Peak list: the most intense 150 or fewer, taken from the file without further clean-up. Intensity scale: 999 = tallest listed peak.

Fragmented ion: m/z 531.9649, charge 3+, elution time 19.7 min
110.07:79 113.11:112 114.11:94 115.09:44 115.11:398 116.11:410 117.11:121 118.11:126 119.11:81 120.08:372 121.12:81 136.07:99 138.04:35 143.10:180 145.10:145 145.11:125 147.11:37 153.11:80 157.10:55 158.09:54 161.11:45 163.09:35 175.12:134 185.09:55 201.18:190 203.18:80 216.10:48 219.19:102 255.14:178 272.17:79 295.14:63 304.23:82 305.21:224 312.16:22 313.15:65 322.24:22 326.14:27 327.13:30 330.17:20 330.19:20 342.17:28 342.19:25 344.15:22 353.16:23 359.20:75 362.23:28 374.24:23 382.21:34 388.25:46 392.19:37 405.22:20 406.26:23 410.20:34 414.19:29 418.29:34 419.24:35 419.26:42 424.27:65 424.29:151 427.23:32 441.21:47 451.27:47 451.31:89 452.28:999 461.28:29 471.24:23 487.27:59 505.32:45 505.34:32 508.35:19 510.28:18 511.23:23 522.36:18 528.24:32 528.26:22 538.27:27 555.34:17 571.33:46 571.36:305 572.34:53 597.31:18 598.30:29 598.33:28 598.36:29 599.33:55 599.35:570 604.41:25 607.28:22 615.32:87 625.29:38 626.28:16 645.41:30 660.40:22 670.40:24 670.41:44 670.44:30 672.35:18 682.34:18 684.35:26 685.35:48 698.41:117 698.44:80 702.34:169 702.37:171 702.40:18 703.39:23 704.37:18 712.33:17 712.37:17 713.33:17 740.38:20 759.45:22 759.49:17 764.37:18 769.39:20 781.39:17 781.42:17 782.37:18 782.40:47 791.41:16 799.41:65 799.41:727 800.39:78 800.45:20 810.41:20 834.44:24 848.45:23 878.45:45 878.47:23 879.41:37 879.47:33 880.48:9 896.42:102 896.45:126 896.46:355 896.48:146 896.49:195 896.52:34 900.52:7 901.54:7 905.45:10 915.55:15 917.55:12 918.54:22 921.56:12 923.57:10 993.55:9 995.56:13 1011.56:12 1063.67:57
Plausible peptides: {"[+304.2054]-FFVPPSQQSPR": 0.99}
Molecular formula: C67[13C]7H112N19[15N]O19; Theoretical neutral mass: 1592.8618 Da; Explained intensity: 50%; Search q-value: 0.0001; Neutral mass: 1592.873 Da
Peak labels:
113.11  reporter ion
114.11  reporter ion
115.11  reporter ion
116.11  reporter ion
117.11  reporter ion
118.11  reporter ion
119.11  reporter ion
121.12  reporter ion
158.09  y1-NH3
175.12  y1
185.09  internal PS
216.10  internal SQ
255.14  y2-NH3
272.17  y2
295.14  internal PSQ-H2O
305.21  cleaved tag
313.15  internal PSQ
342.17  y3-NH3
344.15  internal SQQ
359.20  y3
410.20  internal PPSQ
424.29  a1
441.21  internal PSQQ
452.28  b1
487.27  y4
528.24  internal PSQQS
571.36  a2
597.31  y5-H2O
598.30  y5-NH3
599.35  b2
615.32  y5
625.29  internal PPSQQS
670.41  a3
684.35  y6-H2O
698.41  b3
702.37  y6
781.39  y7-H2O
782.37  y7-NH3
799.41  y7
878.45  y8-H2O
896.46  y8

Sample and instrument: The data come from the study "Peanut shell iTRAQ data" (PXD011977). Organism of origin: Arachis hypogaea. Sample details: run type: fraction series; material: shell; extract: high-pH reversed-phase peptide fraction; itraq channels: mixed treatment conditions. The enzyme used for digestion was trypsin. Source instrument: TripleTOF 5600.